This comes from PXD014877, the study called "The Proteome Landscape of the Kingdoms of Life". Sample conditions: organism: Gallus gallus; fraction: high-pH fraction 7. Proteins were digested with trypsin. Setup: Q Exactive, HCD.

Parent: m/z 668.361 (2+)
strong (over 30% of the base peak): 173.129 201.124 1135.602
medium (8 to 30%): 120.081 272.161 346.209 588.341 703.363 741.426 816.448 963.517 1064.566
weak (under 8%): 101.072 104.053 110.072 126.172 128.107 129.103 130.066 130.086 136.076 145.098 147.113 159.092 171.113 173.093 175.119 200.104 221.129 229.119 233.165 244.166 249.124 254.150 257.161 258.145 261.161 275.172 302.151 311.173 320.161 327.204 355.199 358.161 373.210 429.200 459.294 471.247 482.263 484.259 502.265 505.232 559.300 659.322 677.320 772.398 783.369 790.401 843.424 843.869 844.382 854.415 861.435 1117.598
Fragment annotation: 101.07 = Imm-Q, 120.08 = Imm-F, 129.10 = y1-H2O, 130.09 = y1-NH3, 145.10 = int. AT-CO, 147.11 = y1, 171.11 = int. VA, 173.09 = int. AT, 173.13 = a2, 200.10 = int. AQ, 201.12 = b2, 221.13 = int. TF-CO, 229.12 = int. LD, 233.17 = int. FL-CO, 244.17 = a3, 249.12 = int. TF, 254.15 = b3-H2O, 257.16 = y2-H2O, 258.15 = y2-NH3, 261.16 = int. FL, 272.16 = b3, 275.17 = y2, 302.15 = int. ATF-H2O, 320.16 = int. ATF, 346.21 = y3, 355.20 = b4-H2O, 358.16 = int. LDE, 373.21 = b4, 429.20 = int. DELA, 459.29 = y4, 471.25 = int. LDEL, 482.26 = y8++, 502.27 = b5-H2O, 505.23 = int. FLDE, 559.30 = y10-H2O++, 588.34 = y5, 703.36 = y6, 816.45 = y7, 963.52 = y8, 1064.57 = y9, 1117.60 = y10-H2O, 1135.60 = y10
Assignment: TVATFLDELAQK
Estimated probability: 0.99
Close rivals: none in contention
Chemical formula: C60H98N14O20
Calculated monoisotopic mass: 1334.7082 Da
Intensity explained: 87%
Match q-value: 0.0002
Order not fixed by the main ion series: T1-V2